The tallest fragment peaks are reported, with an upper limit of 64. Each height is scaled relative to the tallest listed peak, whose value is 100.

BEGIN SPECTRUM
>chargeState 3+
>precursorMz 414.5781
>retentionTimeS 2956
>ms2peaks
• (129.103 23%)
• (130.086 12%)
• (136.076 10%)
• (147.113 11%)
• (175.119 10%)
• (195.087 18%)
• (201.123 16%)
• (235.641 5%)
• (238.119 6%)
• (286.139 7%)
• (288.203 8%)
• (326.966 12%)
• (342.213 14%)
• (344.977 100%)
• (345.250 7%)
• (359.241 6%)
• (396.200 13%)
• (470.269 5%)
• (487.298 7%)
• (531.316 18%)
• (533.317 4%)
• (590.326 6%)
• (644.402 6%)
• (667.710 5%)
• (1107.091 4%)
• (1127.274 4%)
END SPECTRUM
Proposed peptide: KAAAQQLGEVVK - secure
Formula: C54H96N16O17
Monoisotopic mass: 1240.7139 Da
Precursor error: -1.2 ppm
Matched intensity: 32%
Cleavages seen: 6 of 11
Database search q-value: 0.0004
Species: Homo sapiens
Measured neutral mass: 1240.712 Da
Marked peaks: {"y1-H2O+": 129.103, "y1-NH3+": 130.086, "y1+": 147.113, "b5++": 235.641, "int(GEV)": 286.139, "b4+": 342.213, "y3+": 345.250, "b5+": 470.269, "y5+": 531.316, "y6+": 644.402}

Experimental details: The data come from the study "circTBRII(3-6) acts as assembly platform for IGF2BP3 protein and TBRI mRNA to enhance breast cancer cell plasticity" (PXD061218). The analysed material came from Homo sapiens. Sample details: strain: MDA-MB-231; material: cell lysate; extract: RNA pull-down with biotinylated antisense probe, on-bead tryptic digest. Digestion of the proteins employed trypsin. Instrument and fragmentation method: Orbitrap Exploris 480, HCD.